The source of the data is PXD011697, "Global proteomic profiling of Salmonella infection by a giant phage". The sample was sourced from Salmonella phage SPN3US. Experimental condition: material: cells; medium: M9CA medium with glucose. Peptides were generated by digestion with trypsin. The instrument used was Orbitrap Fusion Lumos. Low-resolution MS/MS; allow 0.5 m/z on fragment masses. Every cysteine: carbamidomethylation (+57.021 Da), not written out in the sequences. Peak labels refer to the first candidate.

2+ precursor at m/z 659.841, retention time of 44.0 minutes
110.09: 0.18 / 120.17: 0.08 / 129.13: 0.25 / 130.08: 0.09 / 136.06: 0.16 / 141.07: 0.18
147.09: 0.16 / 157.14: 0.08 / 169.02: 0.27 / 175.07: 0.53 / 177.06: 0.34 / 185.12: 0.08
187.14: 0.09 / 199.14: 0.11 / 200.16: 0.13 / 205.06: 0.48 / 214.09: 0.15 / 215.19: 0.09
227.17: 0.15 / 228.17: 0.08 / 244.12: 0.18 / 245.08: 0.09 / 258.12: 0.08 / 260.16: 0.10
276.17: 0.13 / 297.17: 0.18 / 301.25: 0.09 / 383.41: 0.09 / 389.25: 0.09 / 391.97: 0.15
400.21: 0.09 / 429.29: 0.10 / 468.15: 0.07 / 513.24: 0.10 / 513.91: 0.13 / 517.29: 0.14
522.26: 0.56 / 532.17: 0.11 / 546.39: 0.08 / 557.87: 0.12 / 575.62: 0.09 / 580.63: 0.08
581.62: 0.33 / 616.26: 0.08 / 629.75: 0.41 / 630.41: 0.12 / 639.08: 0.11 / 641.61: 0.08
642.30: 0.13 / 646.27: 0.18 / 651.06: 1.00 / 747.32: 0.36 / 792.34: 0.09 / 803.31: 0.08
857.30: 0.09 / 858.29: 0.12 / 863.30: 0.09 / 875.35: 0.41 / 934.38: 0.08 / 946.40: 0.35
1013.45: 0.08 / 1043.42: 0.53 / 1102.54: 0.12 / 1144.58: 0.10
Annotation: 175.07 [y1], 177.06 [a2], 205.06 [b2], 258.12 [b3-H2O], 276.17 [b3], 389.25 [y3], 517.29 [y4], 522.26 [y9^2], 557.87 [y10^2], 646.27 [y5], 651.06 [parent-H2O^2], 747.32 [y6], 875.35 [y7], 946.40 [y8], 1013.45 [b10-H2O], 1043.42 [y9], 1144.58 [b11]
Hits:
#1 GFAPAQTEQTLR - firm
Calculated monoisotopic mass: 1317.6677 Da | Explained intensity: 48% | Cleavages seen: 9 of 11 | Precursor neutral mass: 1317.667 Da | Residues whose order the peaks leave open: G1-F2, T10-L11